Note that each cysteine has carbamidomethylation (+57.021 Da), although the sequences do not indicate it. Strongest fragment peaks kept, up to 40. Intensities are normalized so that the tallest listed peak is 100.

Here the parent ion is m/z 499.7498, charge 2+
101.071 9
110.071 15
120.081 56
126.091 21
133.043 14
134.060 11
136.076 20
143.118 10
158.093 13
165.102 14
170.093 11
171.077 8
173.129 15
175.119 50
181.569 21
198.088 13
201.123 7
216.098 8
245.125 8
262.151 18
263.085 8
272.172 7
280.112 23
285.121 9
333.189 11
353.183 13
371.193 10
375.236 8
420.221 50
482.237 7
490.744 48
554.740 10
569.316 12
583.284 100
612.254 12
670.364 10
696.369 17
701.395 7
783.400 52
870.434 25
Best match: QSSIYSASR (confident)
Mass error: +2.2 ppm
Intensity explained: 60%
Bonds covered: 8 of 8
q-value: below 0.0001
Organism: Saccharomyces cerevisiae
Observed mass: 997.485 Da
What each peak is:
101.071 9 a1
110.071 15 n/a
120.081 56 n/a
126.091 21 n/a
133.043 14 n/a
134.060 11 n/a
136.076 20 Y immonium
143.118 10 n/a
158.093 13 y1-NH3
165.102 14 n/a
170.093 11 n/a
171.077 8 n/a
173.129 15 SI-CO internal
175.119 50 y1
181.569 21 n/a
198.088 13 b2-H2O
201.123 7 SI internal
216.098 8 b2
245.125 8 y2-NH3
262.151 18 y2
263.085 8 n/a
272.172 7 n/a
280.112 23 n/a
285.121 9 b3-H2O
333.189 11 y3
353.183 13 n/a
371.193 10 n/a
375.236 8 n/a
420.221 50 y4
482.237 7 n/a
490.744 48 parent-H2O++
554.740 10 n/a
569.316 12 n/a
583.284 100 y5
612.254 12 n/a
670.364 10 n/a
696.369 17 y6
701.395 7 n/a
783.400 52 y7
870.434 25 y8

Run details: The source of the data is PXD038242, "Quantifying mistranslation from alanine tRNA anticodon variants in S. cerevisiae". Sample: Saccharomyces cerevisiae. Recorded for this sample: material: cells; medium: medium lacking leucine and uracil. The proteins underwent trypsin digestion. Tandem mass spectra were obtained on Orbitrap Eclipse by means of HCD fragmentation.